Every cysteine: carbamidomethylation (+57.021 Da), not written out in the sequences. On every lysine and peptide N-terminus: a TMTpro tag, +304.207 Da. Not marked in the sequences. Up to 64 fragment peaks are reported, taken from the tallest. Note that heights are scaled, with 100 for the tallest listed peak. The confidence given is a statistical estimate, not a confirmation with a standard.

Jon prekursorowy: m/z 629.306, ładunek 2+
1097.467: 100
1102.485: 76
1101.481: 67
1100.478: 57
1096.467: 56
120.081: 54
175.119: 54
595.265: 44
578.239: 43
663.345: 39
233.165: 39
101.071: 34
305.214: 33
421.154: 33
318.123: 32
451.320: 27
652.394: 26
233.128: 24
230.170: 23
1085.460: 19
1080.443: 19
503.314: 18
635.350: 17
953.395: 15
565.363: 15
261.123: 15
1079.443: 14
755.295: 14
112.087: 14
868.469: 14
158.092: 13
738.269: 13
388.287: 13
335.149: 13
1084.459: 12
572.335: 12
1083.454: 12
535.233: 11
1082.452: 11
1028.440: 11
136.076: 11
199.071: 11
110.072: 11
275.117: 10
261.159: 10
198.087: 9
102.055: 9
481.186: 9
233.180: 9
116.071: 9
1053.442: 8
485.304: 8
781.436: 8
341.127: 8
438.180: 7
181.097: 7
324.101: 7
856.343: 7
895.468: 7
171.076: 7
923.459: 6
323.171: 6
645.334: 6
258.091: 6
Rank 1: PTCPYCR
Match probability: 0.98
Share of listed intensity explained: 32%; Bonds covered: 5 of 6; Measured neutral mass: 1256.597 Da; Order not shown by the fragments: P4-Y5
Labelled peaks:
1097.467: 100 = unknown
1102.485: 76 = unknown
1101.481: 67 = unknown
1100.478: 57 = unknown
1096.467: 56 = unknown
120.081: 54 = unknown
175.119: 54 = y1
595.265: 44 = y4
578.239: 43 = y4-NH3
663.345: 39 = b3
233.165: 39 = unknown
101.071: 34 = unknown
305.214: 33 = cleaved tag
421.154: 33 = internal-CPY
318.123: 32 = y2-NH3
451.320: 27 = unknown
652.394: 26 = unknown
233.128: 24 = unknown
230.170: 23 = unknown
1085.460: 19 = unknown
1080.443: 19 = unknown
503.314: 18 = b2
635.350: 17 = a3
953.395: 15 = unknown
565.363: 15 = unknown
261.123: 15 = unknown
1079.443: 14 = unknown
755.295: 14 = y5
112.087: 14 = immonium R-NH3
868.469: 14 = unknown
158.092: 13 = y1-NH3
738.269: 13 = y5-NH3
388.287: 13 = unknown
335.149: 13 = y2
1084.459: 12 = unknown
572.335: 12 = unknown
1083.454: 12 = unknown
535.233: 11 = unknown
1082.452: 11 = unknown
1028.440: 11 = unknown
136.076: 11 = immonium Y
199.071: 11 = unknown
110.072: 11 = unknown
275.117: 10 = unknown
261.159: 10 = unknown
198.087: 9 = unknown
102.055: 9 = unknown
481.186: 9 = y3-NH3
233.180: 9 = unknown
116.071: 9 = unknown
1053.442: 8 = unknown
485.304: 8 = b2-H2O
781.436: 8 = unknown
341.127: 8 = unknown
438.180: 7 = unknown
181.097: 7 = unknown
324.101: 7 = unknown
856.343: 7 = y6
895.468: 7 = a5
171.076: 7 = unknown
923.459: 6 = b5
323.171: 6 = unknown
645.334: 6 = b3-H2O
258.091: 6 = unknown

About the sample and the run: Sample species: Homo sapiens. For digestion, trypsin was used. Instrument: Q Exactive (fragmentation by HCD).